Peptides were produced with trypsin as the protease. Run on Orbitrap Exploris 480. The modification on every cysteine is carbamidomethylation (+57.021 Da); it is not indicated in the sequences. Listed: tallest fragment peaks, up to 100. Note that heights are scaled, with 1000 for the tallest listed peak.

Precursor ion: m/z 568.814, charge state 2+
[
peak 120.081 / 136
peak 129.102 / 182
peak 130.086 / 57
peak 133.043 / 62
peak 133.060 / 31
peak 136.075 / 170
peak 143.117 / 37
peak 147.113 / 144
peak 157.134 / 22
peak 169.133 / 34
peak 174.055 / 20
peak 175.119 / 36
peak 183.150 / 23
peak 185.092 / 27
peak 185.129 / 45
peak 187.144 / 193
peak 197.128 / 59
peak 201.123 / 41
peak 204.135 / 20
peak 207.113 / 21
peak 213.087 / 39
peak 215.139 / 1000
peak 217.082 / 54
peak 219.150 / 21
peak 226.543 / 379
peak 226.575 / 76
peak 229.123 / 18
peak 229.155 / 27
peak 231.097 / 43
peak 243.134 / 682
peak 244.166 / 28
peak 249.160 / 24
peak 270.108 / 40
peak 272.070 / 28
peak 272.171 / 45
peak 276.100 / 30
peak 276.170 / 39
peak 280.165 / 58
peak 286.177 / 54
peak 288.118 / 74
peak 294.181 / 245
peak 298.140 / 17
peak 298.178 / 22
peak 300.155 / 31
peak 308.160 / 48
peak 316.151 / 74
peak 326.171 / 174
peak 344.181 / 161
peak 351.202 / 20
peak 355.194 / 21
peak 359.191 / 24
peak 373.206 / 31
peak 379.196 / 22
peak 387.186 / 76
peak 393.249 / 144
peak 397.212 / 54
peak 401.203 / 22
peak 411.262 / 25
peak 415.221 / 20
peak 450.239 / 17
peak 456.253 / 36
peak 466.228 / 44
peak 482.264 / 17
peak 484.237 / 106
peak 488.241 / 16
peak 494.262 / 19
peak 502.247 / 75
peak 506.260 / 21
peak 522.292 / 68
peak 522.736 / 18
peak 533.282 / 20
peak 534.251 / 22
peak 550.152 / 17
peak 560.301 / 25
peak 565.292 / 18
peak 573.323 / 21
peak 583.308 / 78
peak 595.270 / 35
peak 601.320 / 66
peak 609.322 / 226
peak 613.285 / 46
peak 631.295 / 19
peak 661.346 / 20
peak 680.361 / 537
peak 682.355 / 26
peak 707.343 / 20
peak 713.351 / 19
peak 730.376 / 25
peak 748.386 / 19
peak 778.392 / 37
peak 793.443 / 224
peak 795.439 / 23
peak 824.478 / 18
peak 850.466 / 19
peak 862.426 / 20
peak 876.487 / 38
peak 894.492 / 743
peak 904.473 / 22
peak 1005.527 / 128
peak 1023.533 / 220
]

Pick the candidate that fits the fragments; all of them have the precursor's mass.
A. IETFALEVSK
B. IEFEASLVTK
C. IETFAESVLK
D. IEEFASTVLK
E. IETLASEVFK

Candidate E: IETLASEVFK. Count of matched b and y ions: 6 for A, 4 for B, 6 for C, 4 for D and 11 for E.

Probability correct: 0.99
Fragment ions:
* 120.081 = imm(F)
* 129.102 = y1-H2O
* 130.086 = y1-NH3
* 147.113 = y1
* 157.134 = LA-CO internal
* 185.129 = LA internal
* 213.087 = ET-H2O internal
* 215.139 = a2
* 217.082 = SE internal
* 231.097 = ET internal
* 243.134 = b2
* 270.108 = ASE-H2O internal
* 276.170 = y2-H2O
* 286.177 = TLA internal
* 288.118 = ASE internal
* 294.181 = y2
* 298.140 = SEV-H2O internal
* 316.151 = SEV internal
* 326.171 = b3-H2O
* 344.181 = b3
* 373.206 = TLAS internal
* 387.186 = ASEV internal
* 393.249 = y3
* 401.203 = LASE internal
* 415.221 = ETLA internal
* 522.292 = y4
* 560.301 = precursor-NH3++
* 609.322 = y5
* 680.361 = y6
* 793.443 = y7
* 876.487 = y8-H2O
* 894.492 = y8
* 1005.527 = y9-H2O
* 1023.533 = y9